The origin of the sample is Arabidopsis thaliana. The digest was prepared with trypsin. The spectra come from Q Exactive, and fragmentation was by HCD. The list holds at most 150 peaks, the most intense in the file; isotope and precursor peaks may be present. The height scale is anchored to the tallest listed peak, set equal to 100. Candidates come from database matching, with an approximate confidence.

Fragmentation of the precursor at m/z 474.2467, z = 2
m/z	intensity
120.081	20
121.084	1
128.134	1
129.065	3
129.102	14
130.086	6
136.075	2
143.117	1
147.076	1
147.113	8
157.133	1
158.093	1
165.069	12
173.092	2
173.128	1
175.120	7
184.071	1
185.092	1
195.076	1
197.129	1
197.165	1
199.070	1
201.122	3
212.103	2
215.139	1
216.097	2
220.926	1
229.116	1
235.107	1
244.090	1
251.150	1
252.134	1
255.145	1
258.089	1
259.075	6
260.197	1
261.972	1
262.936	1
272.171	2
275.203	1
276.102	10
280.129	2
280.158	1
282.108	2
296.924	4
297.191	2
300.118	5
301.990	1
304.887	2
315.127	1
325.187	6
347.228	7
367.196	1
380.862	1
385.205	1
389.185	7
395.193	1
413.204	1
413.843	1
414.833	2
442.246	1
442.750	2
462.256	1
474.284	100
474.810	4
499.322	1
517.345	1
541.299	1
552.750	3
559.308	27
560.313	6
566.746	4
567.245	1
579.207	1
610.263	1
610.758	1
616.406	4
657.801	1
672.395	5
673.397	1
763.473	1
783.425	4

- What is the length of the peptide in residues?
  It has 8 residues.

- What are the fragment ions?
  * 147.113 = y1 +K
* 260.197 = y2 +L
* 347.228 = y3 +S
* 462.256 = y4 +D
* 559.308 = y5 +P
* 280.158 = y5^2
* 672.395 = y6 +I
* 276.102 = b2 +M[Oxidation]Q
* 389.185 = b3 +I
* 129.102 = y1-H2O
* 130.086 = y1-NH3
* 541.299 = y5-H2O
* 783.425 = y7-NH3
* 212.103 = b2-CH4SO
* 258.089 = b2-H2O
* 259.075 = b2-NH3
* 325.187 = b3-CH4SO
* 442.246 = p-CH4SO^2
* 282.108 = PDS-H2O internal
* 300.118 = PDS internal
* 413.204 = IPDS internal
* 560.313 = y5+i
* 673.397 = y6+i

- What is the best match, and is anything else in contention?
  1. M[Oxidation]QIPDSLK: 99%

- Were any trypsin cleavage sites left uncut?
  Zero missed sites.

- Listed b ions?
  b2 and b3.

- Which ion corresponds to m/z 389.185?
  m/z 389.185: b3, the first 3 residues (MQI), charge 1+.

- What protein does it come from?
  Large ribosomal subunit protein uL6c (RPL6, O23049), residues 158 to 165 (shared; other genes: 1).